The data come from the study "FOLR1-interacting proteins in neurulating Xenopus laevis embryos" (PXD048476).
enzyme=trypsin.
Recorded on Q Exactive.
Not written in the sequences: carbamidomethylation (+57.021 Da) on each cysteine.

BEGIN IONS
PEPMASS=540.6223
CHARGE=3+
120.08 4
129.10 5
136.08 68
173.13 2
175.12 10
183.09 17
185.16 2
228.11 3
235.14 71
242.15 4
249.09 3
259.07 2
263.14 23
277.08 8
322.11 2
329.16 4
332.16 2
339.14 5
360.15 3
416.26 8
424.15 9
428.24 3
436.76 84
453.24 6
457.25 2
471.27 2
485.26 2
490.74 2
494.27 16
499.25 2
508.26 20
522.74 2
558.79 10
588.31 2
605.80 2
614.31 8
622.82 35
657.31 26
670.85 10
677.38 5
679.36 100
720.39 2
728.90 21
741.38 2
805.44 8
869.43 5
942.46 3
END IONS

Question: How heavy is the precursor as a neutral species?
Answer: From (m/z − 1.00728) × 3 we get 1618.845 Da.

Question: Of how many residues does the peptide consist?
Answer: Peptide length = 13 residues.

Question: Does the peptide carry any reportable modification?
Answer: No.

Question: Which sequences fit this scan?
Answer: YVIQEDKRGDQIR
Confidence in the match: 0.99

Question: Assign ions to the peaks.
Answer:
| m/z | ion |
|---|---|
| 175.12 | y1 |
| 416.26 | y3 |
| 588.31 | y5 |
| 436.76 | y7^2 |
| 494.27 | y8^2 |
| 558.79 | y9^2 |
| 622.82 | y10^2 |
| 679.36 | y11^2 |
| 453.24 | y11^3 |
| 728.90 | y12^2 |
| 263.14 | b2 |
| 428.24 | y7-17^2 |
| 485.26 | y8-18^2 |
| 614.31 | y10-17^2 |
| 670.85 | y11-17^2 |
| 720.39 | y12-17^2 |
| 508.26 | b8-17^2 |
| 235.14 | a2 |
| 242.15 | internal IQ |
| 329.16 | internal RGD |
| 457.25 | internal DKRG |
| 136.08 | Y immonium |